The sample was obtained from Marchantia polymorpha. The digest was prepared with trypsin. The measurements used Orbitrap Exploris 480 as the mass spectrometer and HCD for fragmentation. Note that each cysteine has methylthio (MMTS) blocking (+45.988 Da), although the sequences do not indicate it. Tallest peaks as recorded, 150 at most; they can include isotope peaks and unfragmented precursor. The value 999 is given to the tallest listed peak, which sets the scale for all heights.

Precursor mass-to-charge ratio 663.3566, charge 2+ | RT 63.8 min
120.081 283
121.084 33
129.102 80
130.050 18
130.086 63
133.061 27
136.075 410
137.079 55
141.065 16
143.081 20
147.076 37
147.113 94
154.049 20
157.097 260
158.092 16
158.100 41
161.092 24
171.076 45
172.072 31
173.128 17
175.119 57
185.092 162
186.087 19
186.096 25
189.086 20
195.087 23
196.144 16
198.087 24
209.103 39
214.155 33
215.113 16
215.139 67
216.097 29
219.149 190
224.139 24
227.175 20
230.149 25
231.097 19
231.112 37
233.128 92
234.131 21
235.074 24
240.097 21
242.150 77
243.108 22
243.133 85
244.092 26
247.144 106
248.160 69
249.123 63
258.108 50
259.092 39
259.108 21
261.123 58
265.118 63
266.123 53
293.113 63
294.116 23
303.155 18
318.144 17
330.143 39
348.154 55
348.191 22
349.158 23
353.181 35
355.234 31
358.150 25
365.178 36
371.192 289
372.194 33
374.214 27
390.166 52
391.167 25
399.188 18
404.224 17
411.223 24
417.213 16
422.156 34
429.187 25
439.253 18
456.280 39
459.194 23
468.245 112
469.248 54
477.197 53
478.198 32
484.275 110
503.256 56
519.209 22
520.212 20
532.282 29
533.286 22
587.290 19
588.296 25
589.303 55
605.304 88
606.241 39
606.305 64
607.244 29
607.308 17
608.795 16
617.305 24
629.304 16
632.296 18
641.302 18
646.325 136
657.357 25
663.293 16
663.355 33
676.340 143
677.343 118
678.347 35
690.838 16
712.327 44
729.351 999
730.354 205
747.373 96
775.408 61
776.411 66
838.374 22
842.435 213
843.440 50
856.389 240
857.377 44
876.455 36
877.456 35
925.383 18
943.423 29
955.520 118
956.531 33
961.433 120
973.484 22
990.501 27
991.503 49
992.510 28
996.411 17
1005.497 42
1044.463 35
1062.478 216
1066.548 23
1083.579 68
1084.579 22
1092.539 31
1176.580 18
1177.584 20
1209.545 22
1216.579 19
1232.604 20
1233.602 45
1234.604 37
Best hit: LEQLIPEEQAR (prob. 99%)
Modifications: none; Matched intensity: 30%; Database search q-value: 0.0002; Observed mass: 1324.699 Da
Fragment ions: 158.092 y1-NH3, 175.119 y1, 215.139 a2, 243.133 b2, 353.181 b3-H2O, 355.234 int QLI, 365.178 y6++, 371.192 b3, 372.194 b3 M+1, 374.214 y3, 456.280 a4, 484.275 b4, 503.256 y4, 632.296 y5, 663.355 parent++, 712.327 y6-NH3, 729.351 y6, 730.354 y6 M+1, 842.435 y7, 843.440 y7 M+1, 955.520 y8, 956.531 y8 M+1, 1066.548 y9-NH3, 1083.579 y9, 1084.579 y9 M+1
Another precursor seems to contribute: SPYEEFGGGANTVAHGYTK (3+), giving 147.113 y1, 185.092 b2, 248.160 y2, 348.154 b3, 411.223 y3, 468.245 y4, 477.197 b4, 605.304 y5, 606.241 b5, 676.340 y6, 775.408 y7, 876.455 y8, 990.501 y9, 1232.604 y13